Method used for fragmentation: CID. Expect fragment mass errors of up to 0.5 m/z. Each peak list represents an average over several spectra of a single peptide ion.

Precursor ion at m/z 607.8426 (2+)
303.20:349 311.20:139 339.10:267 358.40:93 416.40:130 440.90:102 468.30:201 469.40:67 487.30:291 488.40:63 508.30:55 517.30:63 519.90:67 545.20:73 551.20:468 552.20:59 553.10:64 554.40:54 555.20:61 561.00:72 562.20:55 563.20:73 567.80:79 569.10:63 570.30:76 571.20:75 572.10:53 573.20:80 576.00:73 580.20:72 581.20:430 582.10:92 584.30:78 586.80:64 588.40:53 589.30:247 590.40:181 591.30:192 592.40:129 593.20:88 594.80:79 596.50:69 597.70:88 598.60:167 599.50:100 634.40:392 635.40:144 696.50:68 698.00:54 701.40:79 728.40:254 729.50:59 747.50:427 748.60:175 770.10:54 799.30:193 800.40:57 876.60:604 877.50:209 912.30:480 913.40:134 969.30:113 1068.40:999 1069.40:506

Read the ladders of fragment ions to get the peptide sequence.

The precursor is at m/z 607.8426, its charge is 2+, and its neutral mass is 1213.671 Da.

The y ladder begins at 19.018 (water plus a proton) and is read from the C-terminus:
y? 303.20: +284.18 = a gap (could be F + H, or H + M(+15.99), or K/Q + R, in either order)
y? 416.40: +113.20 = L/I
y? 487.30: +70.90 = A
y? 634.40: +147.10 = F
y? 747.50: +113.10 = L/I
y? 876.60: +129.10 = E
Interval from the last y ion to the full peptide (MH+): 338.08 = a gap, left open

b ladder as read from the N-terminus, with a proton (1.007) as the base:
b? 339.10: +338.09 = a gap, left open
b? 468.30: +129.20 = E
b? 581.20: +112.90 = L/I
b? 728.40: +147.20 = F
b? 799.30: +70.90 = A
b? 912.30: +113.00 = L/I
b? 969.30: +57.00 = G
b? 1068.40: +99.10 = V
Taking water and the last b ion from MH+ leaves 128.27 = K/Q

The steps fix [338.09]ELFALGV(K/Q), where a mass stands for residues that they leave open. L stands for leucine or isoleucine, which have the same mass.

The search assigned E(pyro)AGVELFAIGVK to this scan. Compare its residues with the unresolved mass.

338.09: E(pyro)AGV, 338.159 by calculation
Whole peptide: calculated 1213.671 Da, measured 1213.671.

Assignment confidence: confident, 99%
Ion assignments:
y(3)	303.20
a(4)	311.20
b(4)	339.10
y(4)	416.40
b(5)	468.30
y(5)	487.30
b(6)-H2O	563.20
b(6)	581.20
b(6) isotope	582.10
y(6)	634.40
y(6) isotope	635.40
b(7)	728.40
y(7)	747.50
y(7) isotope	748.60
b(8)	799.30
b(8) isotope	800.40
y(8)	876.60
y(8) isotope	877.50
b(9)	912.30
b(9) isotope	913.40
b(10)	969.30
b(11)	1068.40
b(11) isotope	1069.40